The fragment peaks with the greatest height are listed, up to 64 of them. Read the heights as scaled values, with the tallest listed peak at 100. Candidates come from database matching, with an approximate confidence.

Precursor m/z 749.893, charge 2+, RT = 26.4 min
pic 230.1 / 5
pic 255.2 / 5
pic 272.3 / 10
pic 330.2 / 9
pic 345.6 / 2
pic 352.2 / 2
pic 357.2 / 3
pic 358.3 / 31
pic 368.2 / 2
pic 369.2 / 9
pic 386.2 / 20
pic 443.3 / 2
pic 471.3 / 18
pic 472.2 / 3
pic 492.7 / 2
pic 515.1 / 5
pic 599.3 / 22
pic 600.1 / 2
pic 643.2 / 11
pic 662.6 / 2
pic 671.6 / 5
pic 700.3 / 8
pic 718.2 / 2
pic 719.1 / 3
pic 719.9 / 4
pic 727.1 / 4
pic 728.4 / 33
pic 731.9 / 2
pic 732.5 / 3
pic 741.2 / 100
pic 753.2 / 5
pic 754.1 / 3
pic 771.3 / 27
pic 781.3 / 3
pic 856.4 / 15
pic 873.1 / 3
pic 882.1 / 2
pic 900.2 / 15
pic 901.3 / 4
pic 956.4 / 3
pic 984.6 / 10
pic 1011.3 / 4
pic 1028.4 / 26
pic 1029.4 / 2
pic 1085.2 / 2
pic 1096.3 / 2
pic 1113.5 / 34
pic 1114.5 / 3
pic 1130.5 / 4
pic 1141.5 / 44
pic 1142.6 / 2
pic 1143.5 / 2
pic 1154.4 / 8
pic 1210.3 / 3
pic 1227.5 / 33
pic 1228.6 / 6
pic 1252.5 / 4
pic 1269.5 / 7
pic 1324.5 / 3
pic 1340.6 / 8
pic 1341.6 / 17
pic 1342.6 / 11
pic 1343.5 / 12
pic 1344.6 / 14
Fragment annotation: 272.3 [y2], 386.2 [y3], 515.1 [y4], 643.2 [y5], 771.3 [y6], 900.2 [y7], 1028.4 [y8], 1141.5 [y9], 358.3 [b1], 471.3 [b2], 599.3 [b3], 728.4 [b4], 856.4 [b5], 984.6 [b6], 1113.5 [b7], 1227.5 [b8], 1324.5 [b9], 368.2 [y3-H2O], 369.2 [y3-NH3], 753.2 [y6-H2O], 1011.3 [y8-NH3], 330.2 [a1], 443.3 [a2], 700.3 [a4], 956.4 [a6], 741.2 [precursor-H2O 2+], 472.2 [b2 iso1], 600.1 [b3 iso1], 754.1 [y6-H2O iso1], 901.3 [y7 iso1], 1029.4 [y8 iso1], 1114.5 [b7 iso1], 1142.6 [y9 iso1], 1228.6 [b8 iso1]
Possible peptides:
1. (tmt)-QLQEQQENPR, very strong
Modifications: a TMT 6/10/11-plex tag on the N-terminus
Molecular formula: C59[13C]4H104N19[15N]O22
Calculated mass: 1497.7739 Da
Backbone bonds with an ion: 9 of 9
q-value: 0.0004
Neutral mass: 1497.771 Da
Residues whose order the peaks leave open: none

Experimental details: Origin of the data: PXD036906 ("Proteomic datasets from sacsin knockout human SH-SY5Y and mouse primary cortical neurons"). Species of origin: Mus musculus. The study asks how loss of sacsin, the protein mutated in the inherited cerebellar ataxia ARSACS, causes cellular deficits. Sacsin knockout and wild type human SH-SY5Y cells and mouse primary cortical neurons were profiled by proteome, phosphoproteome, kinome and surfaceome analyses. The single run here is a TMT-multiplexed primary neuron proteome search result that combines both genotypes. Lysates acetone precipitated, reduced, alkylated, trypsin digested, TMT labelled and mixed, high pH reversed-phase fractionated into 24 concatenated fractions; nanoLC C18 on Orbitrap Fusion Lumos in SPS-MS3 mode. For digestion, trypsin was used. Fragmentation method: CID. Fragment m/z values are accurate only to about 0.5.